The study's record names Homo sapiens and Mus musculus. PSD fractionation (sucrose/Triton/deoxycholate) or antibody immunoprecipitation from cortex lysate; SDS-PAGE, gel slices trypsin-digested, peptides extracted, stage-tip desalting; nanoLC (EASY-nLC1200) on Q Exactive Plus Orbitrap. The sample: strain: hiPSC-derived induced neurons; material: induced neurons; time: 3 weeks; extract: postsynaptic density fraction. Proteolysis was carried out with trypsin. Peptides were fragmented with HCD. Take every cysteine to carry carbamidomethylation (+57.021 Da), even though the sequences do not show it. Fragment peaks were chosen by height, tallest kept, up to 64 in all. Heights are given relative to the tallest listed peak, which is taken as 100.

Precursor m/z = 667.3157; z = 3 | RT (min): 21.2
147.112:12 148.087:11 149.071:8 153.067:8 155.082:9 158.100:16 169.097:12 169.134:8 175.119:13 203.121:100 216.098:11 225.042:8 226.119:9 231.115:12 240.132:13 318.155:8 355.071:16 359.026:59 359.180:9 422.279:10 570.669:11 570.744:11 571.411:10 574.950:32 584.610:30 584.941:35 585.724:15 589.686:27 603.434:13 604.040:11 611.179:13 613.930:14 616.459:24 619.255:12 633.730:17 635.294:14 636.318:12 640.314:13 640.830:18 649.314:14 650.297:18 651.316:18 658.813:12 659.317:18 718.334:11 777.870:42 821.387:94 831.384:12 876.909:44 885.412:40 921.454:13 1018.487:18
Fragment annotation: {"147.112": "y1", "203.121": "a2", "231.115": "b2", "359.180": "b3", "422.279": "y3", "640.830": "y11 2+", "777.870": "y14 2+", "821.387": "y15 2+", "876.909": "y16-NH3 2+", "885.412": "y16 2+"}
Proposed sequence: MVQSGGCSANDSREVFKK
Estimated probability: 0.90
PTMs: only the fixed ones
Mass error: +0.1 ppm
Explained intensity: 37%
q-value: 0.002
Residues the ladder does not order: M1-V2, G5-C7, S8-V15, F16-K17